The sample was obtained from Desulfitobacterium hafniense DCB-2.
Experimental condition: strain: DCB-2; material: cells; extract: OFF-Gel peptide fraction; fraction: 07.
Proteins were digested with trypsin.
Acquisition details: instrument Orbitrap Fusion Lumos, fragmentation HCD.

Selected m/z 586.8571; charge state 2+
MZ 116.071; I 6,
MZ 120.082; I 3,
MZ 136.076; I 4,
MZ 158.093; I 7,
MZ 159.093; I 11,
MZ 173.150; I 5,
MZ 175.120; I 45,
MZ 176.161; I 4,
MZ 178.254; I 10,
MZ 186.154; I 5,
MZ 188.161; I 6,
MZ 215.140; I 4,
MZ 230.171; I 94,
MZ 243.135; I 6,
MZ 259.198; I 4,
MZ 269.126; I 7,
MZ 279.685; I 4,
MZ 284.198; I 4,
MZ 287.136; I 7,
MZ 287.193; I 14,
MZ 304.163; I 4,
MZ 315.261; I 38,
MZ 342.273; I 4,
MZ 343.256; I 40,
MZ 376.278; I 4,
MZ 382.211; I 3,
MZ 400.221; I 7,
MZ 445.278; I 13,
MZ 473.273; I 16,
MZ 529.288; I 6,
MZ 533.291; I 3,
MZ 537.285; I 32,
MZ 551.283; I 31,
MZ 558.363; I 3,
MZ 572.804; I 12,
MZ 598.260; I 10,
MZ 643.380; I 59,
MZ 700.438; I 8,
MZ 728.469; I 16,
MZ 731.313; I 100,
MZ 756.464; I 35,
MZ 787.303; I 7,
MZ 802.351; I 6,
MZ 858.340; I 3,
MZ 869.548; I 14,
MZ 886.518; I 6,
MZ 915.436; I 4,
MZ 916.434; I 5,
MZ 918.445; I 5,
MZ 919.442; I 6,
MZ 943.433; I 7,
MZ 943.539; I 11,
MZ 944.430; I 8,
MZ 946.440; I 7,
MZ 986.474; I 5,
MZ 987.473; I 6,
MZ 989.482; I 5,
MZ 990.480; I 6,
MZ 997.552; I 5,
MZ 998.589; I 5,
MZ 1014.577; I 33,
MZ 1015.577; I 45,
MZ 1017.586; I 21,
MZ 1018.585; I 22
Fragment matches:
175.120  y1 +R
304.163  y2 +E
700.438  y6
886.518  y7 +W
287.193  b1 +[TMT6plex]-G
473.273  b2 +W
643.380  b4 +LG
756.464  b5 +I
869.548  b6 +L
998.589  b7 +E
158.093  y1-NH3
287.136  y2-NH3
400.221  y3-NH3
259.198  a1
445.278  a2
558.363  a3
728.469  a5
284.198  internal LGI
159.093  Imm-W
230.171  intact tag
Sequence: [TMT6plex]-GWLGILER
Estimated confidence: 99%
Competing matches: n/a
Theoretical neutral mass: 1171.6916 Da
Explained intensity: 40%
Backbone bonds with an ion: 6 of 7
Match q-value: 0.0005